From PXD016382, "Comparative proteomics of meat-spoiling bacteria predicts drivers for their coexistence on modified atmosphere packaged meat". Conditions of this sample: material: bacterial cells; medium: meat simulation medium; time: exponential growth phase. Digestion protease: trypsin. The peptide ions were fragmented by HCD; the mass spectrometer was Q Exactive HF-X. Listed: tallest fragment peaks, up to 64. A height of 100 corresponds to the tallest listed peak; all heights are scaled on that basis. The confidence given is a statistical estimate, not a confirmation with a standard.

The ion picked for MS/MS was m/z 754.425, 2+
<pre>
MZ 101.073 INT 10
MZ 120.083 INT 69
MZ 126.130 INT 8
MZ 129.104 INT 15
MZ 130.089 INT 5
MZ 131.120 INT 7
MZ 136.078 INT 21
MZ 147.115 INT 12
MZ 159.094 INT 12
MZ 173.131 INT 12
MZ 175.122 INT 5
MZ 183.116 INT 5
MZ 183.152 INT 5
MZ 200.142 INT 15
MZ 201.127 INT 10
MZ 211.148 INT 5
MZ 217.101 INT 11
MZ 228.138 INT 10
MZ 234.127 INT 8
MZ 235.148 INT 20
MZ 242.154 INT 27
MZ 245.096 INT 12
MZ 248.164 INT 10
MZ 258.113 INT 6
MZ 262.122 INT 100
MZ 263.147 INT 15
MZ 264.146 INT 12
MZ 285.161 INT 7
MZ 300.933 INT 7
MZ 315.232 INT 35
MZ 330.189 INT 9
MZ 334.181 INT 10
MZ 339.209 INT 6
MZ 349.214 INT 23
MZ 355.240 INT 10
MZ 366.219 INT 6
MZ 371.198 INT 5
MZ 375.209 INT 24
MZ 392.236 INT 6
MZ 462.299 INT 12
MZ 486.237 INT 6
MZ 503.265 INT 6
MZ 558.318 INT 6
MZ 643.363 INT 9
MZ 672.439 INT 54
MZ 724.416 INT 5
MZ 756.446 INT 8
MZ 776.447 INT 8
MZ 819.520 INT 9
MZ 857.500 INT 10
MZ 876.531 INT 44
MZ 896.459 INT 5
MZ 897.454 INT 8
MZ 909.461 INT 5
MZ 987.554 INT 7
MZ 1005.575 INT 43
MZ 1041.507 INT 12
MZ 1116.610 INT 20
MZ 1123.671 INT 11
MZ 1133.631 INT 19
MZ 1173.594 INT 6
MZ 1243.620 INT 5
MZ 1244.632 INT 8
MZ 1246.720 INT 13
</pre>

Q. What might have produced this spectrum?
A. FNLQEGFPLLTTK, 0.99

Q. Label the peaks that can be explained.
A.
101.073,Imm-Q
120.083,Imm-F
129.104,y1-18
130.089,y1-17
147.115,y1
183.152,int. PL-28
200.142,int. NL-28
211.148,int. PL
228.138,int. NL
234.127,a2
242.154,int. LQ
245.096,b2-17
248.164,y2
258.113,int. QE
262.122,b2
349.214,y3
371.198,int. LQE
375.209,b3
462.299,y4
486.237,b4-17
503.265,b4
558.318,y10-18^2
672.439,y6
876.531,y8
1005.575,y9
1116.610,y10-17
1133.631,y10
1246.720,y11